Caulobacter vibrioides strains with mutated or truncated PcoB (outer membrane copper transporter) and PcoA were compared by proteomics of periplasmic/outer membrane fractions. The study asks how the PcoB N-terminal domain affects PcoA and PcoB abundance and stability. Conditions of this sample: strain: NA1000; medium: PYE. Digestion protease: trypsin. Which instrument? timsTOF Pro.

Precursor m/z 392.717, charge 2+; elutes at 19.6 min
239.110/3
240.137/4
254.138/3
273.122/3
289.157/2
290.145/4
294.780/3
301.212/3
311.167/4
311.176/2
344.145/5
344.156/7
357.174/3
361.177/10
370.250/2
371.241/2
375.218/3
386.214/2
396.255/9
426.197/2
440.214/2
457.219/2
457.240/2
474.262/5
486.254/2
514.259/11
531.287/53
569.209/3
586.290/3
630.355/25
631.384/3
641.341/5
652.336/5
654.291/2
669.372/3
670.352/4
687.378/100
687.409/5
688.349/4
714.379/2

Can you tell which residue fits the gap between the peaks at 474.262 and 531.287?
With a residue mass of 57.021, glycine (G) matches the gap of 57.025.

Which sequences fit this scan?
1) PGVGLADR 0.99

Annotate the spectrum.
290.15 (y2), 361.18 (y3), 474.26 (y4), 531.29 (y5), 630.36 (y6), 687.38 (y7), 311.18 (b4), 273.12 (y2-NH3), 344.16 (y3-NH3), 457.24 (y4-NH3), 514.26 (y5-NH3), 669.37 (y7-H2O), 670.35 (y7-NH3), 357.17 (int GLAD)

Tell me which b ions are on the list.
b4.

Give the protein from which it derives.
Alkyl hydroperoxide reductase C (CCNA_03012, A0A0H3CDP2), residues 113 to 120.

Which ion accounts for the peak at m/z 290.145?
At m/z 290.145 the ion is y2, which denotes the last 2 residues (DR), charge 1+.